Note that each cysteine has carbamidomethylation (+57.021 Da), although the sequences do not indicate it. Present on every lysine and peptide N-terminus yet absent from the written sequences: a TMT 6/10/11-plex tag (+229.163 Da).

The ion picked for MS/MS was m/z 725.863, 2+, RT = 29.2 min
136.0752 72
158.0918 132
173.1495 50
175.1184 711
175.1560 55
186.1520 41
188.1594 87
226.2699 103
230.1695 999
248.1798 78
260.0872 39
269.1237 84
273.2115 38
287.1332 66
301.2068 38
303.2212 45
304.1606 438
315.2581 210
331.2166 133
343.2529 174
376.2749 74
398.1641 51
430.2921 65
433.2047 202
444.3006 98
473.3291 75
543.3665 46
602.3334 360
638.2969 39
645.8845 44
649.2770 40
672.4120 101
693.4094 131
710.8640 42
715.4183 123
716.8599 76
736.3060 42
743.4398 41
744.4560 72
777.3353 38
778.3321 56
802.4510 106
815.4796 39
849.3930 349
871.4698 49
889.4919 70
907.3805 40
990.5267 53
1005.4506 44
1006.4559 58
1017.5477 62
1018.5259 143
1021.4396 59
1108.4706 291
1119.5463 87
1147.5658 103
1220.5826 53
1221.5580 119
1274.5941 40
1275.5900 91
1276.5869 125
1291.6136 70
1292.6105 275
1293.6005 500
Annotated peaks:
y1: 175.1184
y2: 304.1606
y3: 433.2047
y5: 649.2770
y6: 736.3060
y7: 849.3930
y9: 1021.4396
y10: 1108.4706
b1: 343.2529
b4: 602.3334
b5: 715.4183
b6: 802.4510
b8: 1018.5259
b9: 1147.5658
y1-NH3: 158.0918
y2-NH3: 287.1332
b7-H2O: 871.4698
a1: 315.2581
a8: 990.5267
parent-H2O 2+: 716.8599
SGD internal: 260.0872
tag ion: 230.1695
Likeliest peptide: ISGDLSSEEER (99%)
Modified residues: only the fixed ones; Monoisotopic mass: 1449.7150 Da; Backbone bonds with an ion: 8 of 10; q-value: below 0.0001; Source protein: Bromodomain and WD repeat-containing protein 1 (BRWD1, Q9NSI6); Taxon: Homo sapiens; Order not fixed by the main ion series: G3-D4, S7-E8

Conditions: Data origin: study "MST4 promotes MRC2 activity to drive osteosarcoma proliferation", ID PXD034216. Organism of origin: Homo sapiens. The protease here was trypsin. Instrument used: Orbitrap Fusion. Fragmentation used: HCD.